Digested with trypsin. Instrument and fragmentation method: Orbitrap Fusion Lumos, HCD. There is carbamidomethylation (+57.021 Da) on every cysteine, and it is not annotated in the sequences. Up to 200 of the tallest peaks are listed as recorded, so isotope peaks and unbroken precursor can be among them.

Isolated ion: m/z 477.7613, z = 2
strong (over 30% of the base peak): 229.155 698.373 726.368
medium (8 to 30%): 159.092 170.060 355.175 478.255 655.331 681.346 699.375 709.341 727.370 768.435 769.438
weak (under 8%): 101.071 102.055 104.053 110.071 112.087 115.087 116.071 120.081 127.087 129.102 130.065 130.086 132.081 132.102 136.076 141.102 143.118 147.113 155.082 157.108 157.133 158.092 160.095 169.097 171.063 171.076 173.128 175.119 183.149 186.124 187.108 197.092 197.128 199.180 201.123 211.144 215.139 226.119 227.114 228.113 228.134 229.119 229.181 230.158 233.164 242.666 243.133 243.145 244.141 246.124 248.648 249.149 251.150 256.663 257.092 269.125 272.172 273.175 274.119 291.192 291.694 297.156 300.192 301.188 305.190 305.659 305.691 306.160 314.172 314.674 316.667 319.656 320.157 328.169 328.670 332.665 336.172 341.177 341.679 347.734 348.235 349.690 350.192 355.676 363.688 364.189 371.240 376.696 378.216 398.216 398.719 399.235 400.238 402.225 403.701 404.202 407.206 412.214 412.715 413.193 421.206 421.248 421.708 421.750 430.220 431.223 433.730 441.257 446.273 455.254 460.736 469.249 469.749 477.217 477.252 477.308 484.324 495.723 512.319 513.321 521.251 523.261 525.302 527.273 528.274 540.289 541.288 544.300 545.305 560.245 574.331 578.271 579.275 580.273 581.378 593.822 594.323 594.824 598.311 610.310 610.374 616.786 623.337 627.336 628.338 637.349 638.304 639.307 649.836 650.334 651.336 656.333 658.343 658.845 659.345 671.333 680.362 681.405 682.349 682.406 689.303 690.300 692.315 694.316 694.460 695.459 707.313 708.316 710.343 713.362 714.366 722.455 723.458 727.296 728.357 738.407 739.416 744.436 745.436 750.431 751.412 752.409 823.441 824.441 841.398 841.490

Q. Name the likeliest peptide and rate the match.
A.
- WSRPQAPI (very high)

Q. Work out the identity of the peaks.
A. 132.102 y1, 229.155 y2, 300.192 y3, 525.302 y5, 681.405 y6, 768.435 y7, 274.119 b2, 430.220 b3, 527.273 b4, 655.331 b5, 328.169 b5++, 726.368 b6, 363.688 b6++, 412.214 b7++, 211.144 y2-H2O, 750.431 y7-H2O, 751.412 y7-NH3, 413.193 b3-NH3, 638.304 b5-NH3, 319.656 b5-NH3++, 709.341 b6-NH3, 355.175 b6-NH3++, 403.701 b7-NH3++, 246.124 a2, 402.225 a3, 627.336 a5, 698.373 a6, 469.249 prec-NH3++, 141.102 internal AP-CO, 169.097 internal AP, 226.119 internal PQ, 244.141 internal SR, 297.156 internal PQA, 101.071 Q immonium, 112.087 R-NH3 immonium, 159.092 W immonium, 160.095 W immonium iso1, 230.158 y2 iso1, 320.157 b5-NH3++ iso1, 328.670 b5++ iso1, 355.676 b6-NH3++ iso1, 364.189 b6++ iso1, 404.202 b7-NH3++ iso1, 412.715 b7++ iso1, 431.223 b3 iso1, 469.749 prec-NH3++ iso1, 528.274 b4 iso1, 628.338 a5 iso1, 639.307 b5-NH3 iso1, 656.333 b5 iso1, 682.406 y6 iso1, 699.375 a6 iso1, 710.343 b6-NH3 iso1, 727.370 b6 iso1, 752.409 y7-NH3 iso1, 769.438 y7 iso1

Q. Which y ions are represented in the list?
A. y1, y2, y3, y5, y6 and y7.